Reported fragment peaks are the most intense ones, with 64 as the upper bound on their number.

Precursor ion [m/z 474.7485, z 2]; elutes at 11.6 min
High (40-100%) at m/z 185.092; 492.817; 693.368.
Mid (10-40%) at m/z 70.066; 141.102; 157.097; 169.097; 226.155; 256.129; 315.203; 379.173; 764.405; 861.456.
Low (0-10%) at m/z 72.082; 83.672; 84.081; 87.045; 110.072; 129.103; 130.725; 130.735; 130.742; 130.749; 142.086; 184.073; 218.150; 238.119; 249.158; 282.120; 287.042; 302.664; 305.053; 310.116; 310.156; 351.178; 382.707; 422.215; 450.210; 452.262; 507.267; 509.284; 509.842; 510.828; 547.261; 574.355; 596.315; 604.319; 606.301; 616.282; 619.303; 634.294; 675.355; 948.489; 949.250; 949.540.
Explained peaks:
  218.150 y2+
  315.203 y3+
  452.262 y4+
  509.284 y5+
  596.315 y6+
  693.368 y7+
  764.405 y8+
  382.707 y8++
  861.456 y9+
  185.092 b2+
  256.129 b3+
  634.294 b7+
  675.355 y7-H2O+
  238.119 b3-H2O+
  616.282 b7-H2O+
  157.097 a2+
  606.301 a7+
  948.489 precursor+
  141.102 internal-PA-CO
  169.097 internal-PA
  226.155 internal-PK
  282.120 internal-SGH
  379.173 internal-PSGH
  547.261 internal-PAPSGH
  604.319 internal-PSGHPK
  70.066 Imm-P
  84.081 Imm-K-NH3
  110.072 Imm-H
Hits:
* SPAPSGHPKA | 99%
Chemical formula: C41H65N13O13
Monoisotopic mass: 947.4825 Da
Share of listed intensity explained: 78%
Cleavages seen: 8 of 9
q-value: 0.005
Organism: Homo sapiens
Residues whose order the peaks leave open: K9-A10

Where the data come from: Sample source (organism): Homo sapiens. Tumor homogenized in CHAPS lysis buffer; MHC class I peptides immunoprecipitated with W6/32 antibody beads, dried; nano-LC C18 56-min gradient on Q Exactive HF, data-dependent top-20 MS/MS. Experimental condition: material: ovarian tumor tissue; clinical group: high-grade serous ovarian carcinoma; extract: MHC class I immunoprecipitated peptides (W6/32). Protease treatment was omitted before the peptides were measured. Analysis was carried out on Q Exactive HF.